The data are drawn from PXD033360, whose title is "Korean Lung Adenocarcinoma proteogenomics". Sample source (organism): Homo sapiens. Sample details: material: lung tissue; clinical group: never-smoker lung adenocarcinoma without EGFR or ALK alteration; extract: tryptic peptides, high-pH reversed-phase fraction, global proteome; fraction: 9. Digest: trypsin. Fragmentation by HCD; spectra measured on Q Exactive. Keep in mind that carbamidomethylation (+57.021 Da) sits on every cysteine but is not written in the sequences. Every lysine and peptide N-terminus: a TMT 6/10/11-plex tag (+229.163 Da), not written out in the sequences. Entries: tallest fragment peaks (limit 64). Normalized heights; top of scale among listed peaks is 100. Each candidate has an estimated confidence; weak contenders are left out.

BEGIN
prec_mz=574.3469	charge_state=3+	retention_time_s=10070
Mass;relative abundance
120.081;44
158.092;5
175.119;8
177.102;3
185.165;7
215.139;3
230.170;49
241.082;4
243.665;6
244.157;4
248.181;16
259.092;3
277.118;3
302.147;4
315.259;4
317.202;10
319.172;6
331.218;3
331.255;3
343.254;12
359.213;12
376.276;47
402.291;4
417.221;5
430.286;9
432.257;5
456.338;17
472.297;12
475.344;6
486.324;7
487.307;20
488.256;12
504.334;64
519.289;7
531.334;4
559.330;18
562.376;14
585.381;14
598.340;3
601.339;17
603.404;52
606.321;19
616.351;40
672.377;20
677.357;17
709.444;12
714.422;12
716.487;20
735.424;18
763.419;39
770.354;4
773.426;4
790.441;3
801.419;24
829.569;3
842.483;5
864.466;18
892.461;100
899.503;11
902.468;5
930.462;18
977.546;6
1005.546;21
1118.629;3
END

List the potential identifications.
SIEGFEILVQK (almost certain, 99%)

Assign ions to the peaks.
376.276: y1, 504.334: y2, 603.404: y3, 716.487: y4, 829.569: y5, 317.202: b1, 430.286: b2, 559.330: b3, 616.351: b4, 763.419: b5, 892.461: b6, 1005.546: b7, 1118.629: b8, 486.324: y2-H2O, 487.307: y2-NH3, 244.157: y2-NH3^2, 598.340: b4-H2O, 402.291: a2, 531.334: a3, 735.424: a5, 864.466: a6, 977.546: a7, 277.118: FE internal, 120.081: F immonium, 230.170: cleaved tag

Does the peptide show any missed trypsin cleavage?
No.

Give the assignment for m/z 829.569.
m/z 829.569 is labelled y5, which refers to the last 5 residues (ILVQK), charge 1+.